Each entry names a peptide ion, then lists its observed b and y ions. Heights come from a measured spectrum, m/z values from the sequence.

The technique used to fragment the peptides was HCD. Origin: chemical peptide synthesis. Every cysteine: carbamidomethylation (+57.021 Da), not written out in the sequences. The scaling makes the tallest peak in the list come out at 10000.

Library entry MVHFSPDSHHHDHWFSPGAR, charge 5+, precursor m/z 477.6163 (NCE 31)
#1 175.119 <2000> (y1)
#2 200.619 <3201> (y4^2)
#3 244.135 <200> (y5^2)
#4 246.156 <600> (y2)
#5 301.641 <300> (b5^2)
#6 303.178 <4900> (y3)
#7 350.168 <900> (b6^2)
#8 368.175 <3201> (b3)
#9 400.230 <10000> (y4)
#10 479.238 <500> (y8^2)
#11 487.262 <5601> (y5)
#12 515.244 <600> (b4)
#13 522.221 <600> (b13^3)
#14 524.240 <500> (y13^3)
#15 562.582 <200> (y14^3)
#16 584.248 <800> (b14^3)
#17 594.933 <1700> (y15^3)
#18 602.276 <900> (b5)
#19 605.281 <700> (y10^2)
#20 623.944 <600> (y16^3)
#21 634.331 <4399> (y6)
#22 673.810 <1300> (y11^2)
#23 714.299 <700> (b12^2)
#24 782.829 <1000> (b13^2)
#25 785.856 <200> (y13^2)
#26 814.355 <300> (b7)
#27 820.410 <1500> (y7)
#28 843.369 <200> (y14^2)
#29 891.896 <400> (y15^2)
#30 957.469 <300> (y8)
#31 1038.446 <200> (b9)
#32 1072.496 <200> (y9)

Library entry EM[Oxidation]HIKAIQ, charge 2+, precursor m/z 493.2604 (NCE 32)
#1 147.076 <10000> (y1)
#2 260.160 <1801> (y2)
#3 277.085 <500> (b2)
#4 355.221 <3301> (y6^2)
#5 414.144 <1300> (b3)
#6 420.226 <300> (b7^2)
#7 428.739 <700> (y7^2)
#8 459.293 <3000> (y4)
#9 527.228 <1200> (b4)
#10 572.377 <1700> (y5)
#11 655.323 <300> (b5)
#12 726.360 <1400> (b6)
#13 839.444 <1100> (b7)

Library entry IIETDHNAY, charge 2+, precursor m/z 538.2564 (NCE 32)
#1 182.081 <2300> (y1)
#2 227.175 <5000> (b2)
#3 253.118 <400> (y2)
#4 356.218 <500> (b3)
#5 481.714 <100> (y8^2)
#6 504.220 <2900> (y4)
#7 572.293 <200> (b5)
#8 619.247 <1100> (y5)
#9 709.352 <300> (b6)
#10 720.295 <2800> (y6)
#11 823.394 <700> (b7)
#12 849.337 <10000> (y7)
#13 894.432 <500> (b8)
#14 962.421 <3601> (y8)

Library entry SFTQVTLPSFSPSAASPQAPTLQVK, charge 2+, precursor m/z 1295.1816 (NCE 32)
#1 147.113 <200> (y1)
#2 235.108 <1300> (b2)
#3 246.181 <400> (y2)
#4 336.155 <800> (b3)
#5 374.240 <500> (y3)
#6 464.214 <1801> (b4)
#7 487.324 <400> (y4)
#8 563.282 <1801> (b5)
#9 588.372 <200> (y5)
#10 664.330 <1500> (b6)
#11 685.424 <5898> (y6)
#12 697.886 <300> (y14^2)
#13 741.402 <1801> (y15^2)
#14 756.461 <2000> (y7)
#15 777.414 <1300> (b7)
#16 906.978 <1200> (y18^2)
#17 963.520 <400> (y19^2)
#18 981.573 <7500> (y9)
#19 1068.605 <3301> (y10)
#20 1139.642 <1300> (y11)
#21 1297.711 <400> (y13)
#22 1394.764 <4500> (y14)
#23 1481.796 <2500> (y15)
#24 1628.864 <400> (y16)
#25 1715.896 <400> (y17)
#26 1812.949 <10000> (y18)
#27 1926.033 <600> (y19)

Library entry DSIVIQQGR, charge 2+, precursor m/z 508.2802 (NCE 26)
#1 203.066 <700> (b2)
#2 232.140 <600> (y2)
#3 301.174 <300> (y5^2)
#4 316.150 <3601> (b3)
#5 350.709 <600> (y6^2)
#6 360.199 <1100> (y3)
#7 407.251 <1000> (y7^2)
#8 415.219 <2800> (b4)
#9 488.258 <4700> (y4)
#10 528.303 <500> (b5)
#11 601.342 <10000> (y5)
#12 700.410 <9800> (y6)
#13 813.494 <800> (y7)

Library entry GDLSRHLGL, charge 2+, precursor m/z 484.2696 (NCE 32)
#1 132.102 <1100> (y1)
#2 173.056 <900> (b2)
#3 189.123 <2200> (y2)
#4 286.140 <400> (b3)
#5 302.207 <700> (y3)
#6 333.670 <3701> (b6^2)
#7 341.703 <1200> (y6^2)
#8 373.172 <200> (b4)
#9 390.212 <2600> (b7^2)
#10 398.245 <3501> (y7^2)
#11 418.722 <3000> (b8^2)
#12 439.266 <600> (y4)
#13 455.759 <1100> (y8^2)
#14 529.273 <3401> (b5)
#15 595.367 <1100> (y5)
#16 666.332 <10000> (b6)
#17 682.399 <6401> (y6)
#18 779.416 <800> (b7)
#19 795.484 <1801> (y7)
#20 836.437 <600> (b8)

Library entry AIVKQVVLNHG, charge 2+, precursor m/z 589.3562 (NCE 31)
#1 185.128 <10000> (b2)
#2 213.098 <9102> (y2)
#3 284.197 <3101> (b3)
#4 327.141 <4900> (y3)
#5 412.292 <1100> (b4)
#6 440.225 <4299> (y4)
#7 447.761 <7798> (y8^2)
#8 497.296 <7700> (y9^2)
#9 539.294 <5098> (y5)
#10 540.350 <2600> (b5)
#11 551.840 <2600> (b10^2)
#12 553.838 <900> (y10^2)
#13 638.362 <5601> (y6)
#14 639.419 <2700> (b6)
#15 738.487 <2300> (b7)
#16 766.421 <7002> (y7)
#17 851.571 <1600> (b8)
#18 894.516 <5298> (y8)
#19 965.614 <2000> (b9)
#20 993.584 <3201> (y9)

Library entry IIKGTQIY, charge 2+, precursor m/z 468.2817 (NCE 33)
#1 182.081 <10000> (y1)
#2 227.175 <1500> (b2)
#3 295.165 <1200> (y2)
#4 321.203 <400> (b6^2)
#5 355.270 <200> (b3)
#6 412.292 <300> (b4)
#7 513.340 <600> (b5)
#8 641.398 <6499> (b6)
#9 709.388 <4099> (y6)
#10 754.482 <900> (b7)
#11 822.472 <1200> (y7)

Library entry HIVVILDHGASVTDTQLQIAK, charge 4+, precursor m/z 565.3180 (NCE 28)
#1 147.113 <2964> (y1)
#2 218.150 <3333> (y2)
#3 251.150 <5928> (b2)
#4 286.692 <370> (y5^2)
#5 331.234 <2964> (y3)
#6 350.219 <1482> (b3)
#7 350.721 <370> (y6^2)
#8 401.245 <1666> (y7^2)
#9 448.254 <370> (b13^3)
#10 449.287 <1111> (b4)
#11 459.293 <4443> (y4)
#12 464.274 <926> (b8^2)
#13 492.785 <926> (b9^2)
#14 509.282 <370> (y9^2)
#15 520.279 <2037> (b15^3)
#16 528.303 <3518> (b10^2)
#17 562.371 <926> (b5)
#18 571.819 <10000> (b11^2)
#19 621.354 <2964> (b12^2)
#20 671.878 <3333> (b13^2)
#21 700.435 <5000> (y6)
#22 729.391 <8521> (b14^2)
#23 779.915 <1482> (b15^2)
#24 790.482 <1111> (b7)
#25 801.483 <2593> (y7)
#26 843.944 <1482> (b16^2)
#27 900.486 <926> (b17^2)
#28 916.510 <2222> (y8)
#29 1017.557 <370> (y9)